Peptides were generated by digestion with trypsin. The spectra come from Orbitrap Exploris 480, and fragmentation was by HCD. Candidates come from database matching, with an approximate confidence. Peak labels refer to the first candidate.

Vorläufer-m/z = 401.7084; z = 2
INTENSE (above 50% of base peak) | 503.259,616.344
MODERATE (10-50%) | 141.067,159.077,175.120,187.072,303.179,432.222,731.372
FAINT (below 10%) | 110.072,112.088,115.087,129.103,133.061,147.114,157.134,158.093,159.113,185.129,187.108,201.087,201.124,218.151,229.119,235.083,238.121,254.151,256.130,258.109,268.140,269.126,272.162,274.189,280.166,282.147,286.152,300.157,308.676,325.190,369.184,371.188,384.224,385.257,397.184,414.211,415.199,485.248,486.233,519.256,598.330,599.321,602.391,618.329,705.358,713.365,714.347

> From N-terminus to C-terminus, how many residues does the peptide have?
It has 7 residues.

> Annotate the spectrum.
175.120: y1 +R, 303.179: y2 +Q, 432.222: y3 +E, 503.259: y4 +A, 616.344: y5 +L, 308.676: y5^2+, 731.372: y6 +D, 187.072: b2 +AD, 300.157: b3 +L, 158.093: y1-NH3, 286.152: y2-NH3, 414.211: y3-H2O, 415.199: y3-NH3, 485.248: y4-H2O, 486.233: y4-NH3, 598.330: y5-H2O, 599.321: y5-NH3, 713.365: y6-H2O, 714.347: y6-NH3, 282.147: b3-H2O, 159.077: a2, 272.162: a3, 157.134: int(LA-CO), 185.129: int(LA), 201.087: int(AE), 201.124: int(DL-CO), 229.119: int(DL), 258.109: int(EQ), 112.088: immonium R-NH3

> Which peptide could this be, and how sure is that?
ADLAEQR
Match confidence: 0.99

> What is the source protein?
Periplasmic chaperone PpiD (C3Y92_03140, A0A4P6HMG5, Solidesulfovibrio carbinolicus), residues 386 to 392.

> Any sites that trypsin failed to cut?
Zero.

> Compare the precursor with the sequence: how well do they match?
Error +5.2 ppm vs. calculated m/z 401.7063.

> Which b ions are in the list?
b2 and b3.